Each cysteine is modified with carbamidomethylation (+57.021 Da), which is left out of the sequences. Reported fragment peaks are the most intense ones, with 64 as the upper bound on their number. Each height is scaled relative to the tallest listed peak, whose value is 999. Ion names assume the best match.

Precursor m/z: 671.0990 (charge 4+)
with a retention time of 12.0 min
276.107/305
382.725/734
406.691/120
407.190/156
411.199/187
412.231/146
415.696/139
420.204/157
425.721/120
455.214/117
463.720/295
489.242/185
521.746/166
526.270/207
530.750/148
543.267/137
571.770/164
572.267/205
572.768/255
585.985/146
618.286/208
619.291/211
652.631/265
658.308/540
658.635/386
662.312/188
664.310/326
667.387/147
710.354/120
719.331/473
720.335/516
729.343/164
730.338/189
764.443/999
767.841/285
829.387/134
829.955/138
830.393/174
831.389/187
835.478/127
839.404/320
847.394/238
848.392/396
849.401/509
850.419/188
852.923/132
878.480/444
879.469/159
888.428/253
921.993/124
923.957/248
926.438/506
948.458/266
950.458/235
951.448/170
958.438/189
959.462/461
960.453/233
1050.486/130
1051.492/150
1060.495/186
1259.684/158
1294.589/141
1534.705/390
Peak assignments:
y7^2+: 382.725
b8-18^2+: 411.199
y3: 412.231
b8^2+: 420.204
b9-17^2+: 455.214
b9^2+: 463.720
b5: 526.270
y18^3+: 585.985
y6: 667.387
b7: 710.354
y7: 764.443
y17^2+: 829.955
y8: 835.478
b8: 839.404
b17^2+: 852.923
y18^2+: 878.480
b18^2+: 888.428
y19^2+: 921.993
b19^2+: 923.957
b9: 926.438
b20-18^2+: 950.458
b20^2+: 959.462
y13: 1259.684
b13: 1294.589
Top candidate: RPANSPSESPAAEKPNAAAAPAAIHQK, probability 0.99
Precursor mass error: -0.5 ppm
Species: Myxococcus xanthus
Residues the ladder does not order: R1-S5, P6-S7, A11-E13, P15-A17, A22-I24, H25-K27

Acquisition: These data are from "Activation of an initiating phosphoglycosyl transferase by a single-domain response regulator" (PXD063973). This sample is of Myxococcus xanthus DK 1622 origin. Conditions of this sample: strain: DK1622 background; material: cells. Digestion protease: trypsin. Recorded with HCD fragmentation (instrument: Orbitrap Exploris 480).